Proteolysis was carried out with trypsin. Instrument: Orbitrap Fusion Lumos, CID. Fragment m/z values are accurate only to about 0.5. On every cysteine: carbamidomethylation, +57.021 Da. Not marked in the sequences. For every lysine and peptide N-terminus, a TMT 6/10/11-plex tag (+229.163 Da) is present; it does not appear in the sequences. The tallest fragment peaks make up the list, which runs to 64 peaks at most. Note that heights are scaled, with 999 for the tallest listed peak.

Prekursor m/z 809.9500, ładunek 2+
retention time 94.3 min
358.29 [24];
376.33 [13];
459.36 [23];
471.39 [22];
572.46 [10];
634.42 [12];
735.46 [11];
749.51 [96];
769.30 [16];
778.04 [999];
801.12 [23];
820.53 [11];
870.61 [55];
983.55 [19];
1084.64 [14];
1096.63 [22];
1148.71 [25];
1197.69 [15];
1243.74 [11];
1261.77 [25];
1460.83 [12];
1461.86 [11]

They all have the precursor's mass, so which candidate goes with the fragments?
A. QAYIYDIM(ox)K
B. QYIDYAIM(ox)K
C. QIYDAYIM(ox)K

C
Looking at matched b and y ions, we get 6 for A, 9 for B and 12 for C.

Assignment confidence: 99%
Peak identities: 376.33 y1; 870.61 y5; 1148.71 y7; 1261.77 y8; 358.29 b1; 471.39 b2; 634.42 b3; 749.51 b4; 820.53 b5; 983.55 b6; 1096.63 b7; 801.12 prec-H2O^2